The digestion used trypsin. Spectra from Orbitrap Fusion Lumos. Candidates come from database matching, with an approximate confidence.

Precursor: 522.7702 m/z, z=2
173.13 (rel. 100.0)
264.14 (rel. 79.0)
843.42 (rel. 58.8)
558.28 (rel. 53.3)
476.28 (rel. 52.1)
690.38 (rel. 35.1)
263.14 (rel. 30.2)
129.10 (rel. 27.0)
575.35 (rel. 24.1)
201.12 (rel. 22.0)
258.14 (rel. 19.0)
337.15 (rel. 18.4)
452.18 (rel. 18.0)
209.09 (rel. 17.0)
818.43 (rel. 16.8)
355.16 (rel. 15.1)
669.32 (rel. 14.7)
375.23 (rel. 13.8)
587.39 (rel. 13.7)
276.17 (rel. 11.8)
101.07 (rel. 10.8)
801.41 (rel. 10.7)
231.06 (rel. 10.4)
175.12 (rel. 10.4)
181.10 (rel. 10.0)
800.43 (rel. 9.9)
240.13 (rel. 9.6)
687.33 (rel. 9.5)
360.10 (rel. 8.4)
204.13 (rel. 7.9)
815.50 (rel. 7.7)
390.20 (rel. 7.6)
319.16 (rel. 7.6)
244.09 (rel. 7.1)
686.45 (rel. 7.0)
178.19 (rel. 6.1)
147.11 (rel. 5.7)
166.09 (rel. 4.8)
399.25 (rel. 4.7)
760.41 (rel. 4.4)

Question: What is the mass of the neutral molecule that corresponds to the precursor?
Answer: Applying (m/z − 1.00728) × 2 yields 1043.526 Da.

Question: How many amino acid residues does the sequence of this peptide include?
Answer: The peptide is 9 residues long.

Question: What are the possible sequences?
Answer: EPQDVTVTR - 0.99

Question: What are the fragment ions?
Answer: 476.28 is y4; 690.38 is y6; 575.35 is y5; 337.15 is b3-H2O; 452.18 is b4-H2O; 209.09 is b2-H2O; 818.43 is y7; 355.16 is b3; 375.23 is y3; 276.17 is y2; 101.07 is imm. Q; 801.41 is y7-NH3; 175.12 is y1; 800.43 is y7-H2O